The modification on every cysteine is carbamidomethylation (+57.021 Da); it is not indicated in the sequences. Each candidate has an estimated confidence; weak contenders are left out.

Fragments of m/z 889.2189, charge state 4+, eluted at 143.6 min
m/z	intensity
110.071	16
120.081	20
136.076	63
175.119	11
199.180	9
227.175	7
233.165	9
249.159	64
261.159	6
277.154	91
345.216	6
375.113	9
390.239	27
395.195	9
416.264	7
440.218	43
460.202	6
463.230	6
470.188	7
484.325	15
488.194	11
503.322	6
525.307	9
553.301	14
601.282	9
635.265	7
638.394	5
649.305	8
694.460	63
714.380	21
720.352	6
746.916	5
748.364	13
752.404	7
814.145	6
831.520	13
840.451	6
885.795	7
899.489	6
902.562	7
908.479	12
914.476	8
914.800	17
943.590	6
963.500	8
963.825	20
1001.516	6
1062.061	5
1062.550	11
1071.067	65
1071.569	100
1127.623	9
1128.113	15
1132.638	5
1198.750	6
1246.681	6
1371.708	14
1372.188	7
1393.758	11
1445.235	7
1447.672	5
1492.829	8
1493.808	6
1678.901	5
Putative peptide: YLYLLFSGDDLLPLDHWVFNTEAHPLPVLR
Match confidence: 0.99
Alternatives: nothing close
Mods: none
Error: +0.5 ppm
Intensity explained: 78%
Backbone bonds with an ion: 17 of 29
Source protein: Mannosyl-oligosaccharide 1,2-alpha-mannosidase IB (Man1a2, P39098)
Location: 599-628
Neutral mass: 3552.846 Da
Annotated peaks: y1 at 175.119; y4 at 484.325; y6 at 694.460; y7 at 831.520; y7²⁺ at 416.264; y8 at 902.562; y10 at 1132.638; y11 at 1246.681; y12 at 1393.758; y13 at 1492.829; y13²⁺ at 746.916; y14 at 1678.901; y15²⁺ at 908.479; y18²⁺ at 1071.067; y18³⁺ at 714.380; y24³⁺ at 914.476; y25³⁺ at 963.500; b2 at 277.154; b3 at 440.218; b4 at 553.301; y15-H2O²⁺ at 899.489; y18-H2O²⁺ at 1062.061; y18-NH3²⁺ at 1062.550; a2 at 249.159; a4 at 525.307; LL-CO internal at 199.180; LL internal at 227.175; LF-CO internal at 233.165; LF internal at 261.159; SGDD internal at 375.113; LYL internal at 390.239; PLDH internal at 463.230; LYLL internal at 503.322; PLDHW internal at 649.305; immonium H at 110.071; immonium F at 120.081; immonium Y at 136.076; y18²⁺ 13C at 1071.569

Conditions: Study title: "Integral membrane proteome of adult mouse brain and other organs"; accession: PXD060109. In terms of species, the sample is from Mus musculus. Experimental condition: genotype: wild type; material: intestine; extract: integral membrane fraction (carbonate-extracted); time: adult. Peptides were generated by digestion with trypsin.